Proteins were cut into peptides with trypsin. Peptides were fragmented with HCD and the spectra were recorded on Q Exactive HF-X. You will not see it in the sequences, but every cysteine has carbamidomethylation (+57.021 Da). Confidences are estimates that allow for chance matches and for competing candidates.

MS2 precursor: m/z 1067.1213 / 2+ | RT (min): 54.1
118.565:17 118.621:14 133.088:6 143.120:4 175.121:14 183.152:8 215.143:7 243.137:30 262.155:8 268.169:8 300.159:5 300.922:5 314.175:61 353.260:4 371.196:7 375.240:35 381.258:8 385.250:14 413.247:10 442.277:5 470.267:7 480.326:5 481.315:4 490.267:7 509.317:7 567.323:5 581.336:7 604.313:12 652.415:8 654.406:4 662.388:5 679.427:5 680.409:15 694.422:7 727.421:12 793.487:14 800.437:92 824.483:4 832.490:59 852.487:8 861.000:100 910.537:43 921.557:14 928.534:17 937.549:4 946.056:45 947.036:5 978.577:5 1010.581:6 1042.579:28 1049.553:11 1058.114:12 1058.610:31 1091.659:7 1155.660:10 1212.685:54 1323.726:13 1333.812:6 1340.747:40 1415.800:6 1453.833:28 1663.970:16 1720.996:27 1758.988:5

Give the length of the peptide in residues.
Residue count: 20.

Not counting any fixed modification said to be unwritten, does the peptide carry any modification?
No, there is none to report.

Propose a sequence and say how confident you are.
1) LEAVGPILQGLNKPVNDLSR	99%

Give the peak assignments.
861.000: y16++ | 800.437: y7 | 314.175: b3 | 832.490: y15++ | 1212.685: y11 | 946.056: y18++ | 910.537: y17++ | 1340.747: y12 | 375.240: y3 | 1058.610: p-NH3++ | 243.137: b2 | 1453.833: y13 | 1042.579: y9 | 1720.996: y16 | 928.534: y8 | 1663.970: y15 | 680.409: b7 | 793.487: b8 | 921.557: b9 | 175.121: y1 | 385.250: a4 | 1323.726: y12-NH3 | 727.421: y13++ | 1058.114: p-H2O++ | 604.313: y5 | 1155.660: y10 | 413.247: b4 | 852.487: y16-NH3++ | 262.155: y2 | 268.169: internal-GPI | 381.258: internal-GPIL | 652.415: a7 | 490.267: y4 | 509.317: internal-PILQG | 1091.659: b11 | 470.267: b5 | 215.143: a2 | 1010.581: y19++ | 1333.812: b13 | 1758.988: b17 | 567.323: b6 | 978.577: b10 | 300.159: internal-EAV | 937.549: y18-NH3++

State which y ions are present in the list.
y1, y2, y3, y4, y5, y7, y8, y9, y10, y11, y12, y13, y15, y16, y17, y18 and y19.

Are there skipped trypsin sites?
No, none.

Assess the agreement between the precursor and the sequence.
From the calculated m/z, 1067.1050, an error of +15.3 ppm follows.